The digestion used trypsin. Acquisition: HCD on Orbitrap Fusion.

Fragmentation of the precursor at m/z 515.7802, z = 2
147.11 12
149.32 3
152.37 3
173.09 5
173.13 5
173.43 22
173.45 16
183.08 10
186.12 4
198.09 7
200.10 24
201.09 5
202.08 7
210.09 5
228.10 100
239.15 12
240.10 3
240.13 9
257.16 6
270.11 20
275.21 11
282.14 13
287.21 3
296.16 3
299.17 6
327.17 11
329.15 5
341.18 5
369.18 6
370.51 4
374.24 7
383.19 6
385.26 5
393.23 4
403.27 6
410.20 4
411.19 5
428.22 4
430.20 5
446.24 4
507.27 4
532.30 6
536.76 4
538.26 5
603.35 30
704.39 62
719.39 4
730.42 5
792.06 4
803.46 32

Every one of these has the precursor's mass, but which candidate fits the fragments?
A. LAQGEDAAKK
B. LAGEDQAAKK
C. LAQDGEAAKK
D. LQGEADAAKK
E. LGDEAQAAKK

Answer: D, LQGEADAAKK.

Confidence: fairly confident
Peak labels:
| m/z | ion |
|---|---|
| 147.11 | y1 |
| 275.21 | y2 |
| 282.14 | b3-NH3 |
| 299.17 | b3 |
| 410.20 | b4-H2O |
| 411.19 | b4-NH3 |
| 428.22 | b4 |
| 507.27 | precursor-NH3²⁺ |
| 532.30 | y5 |
| 603.35 | y6 |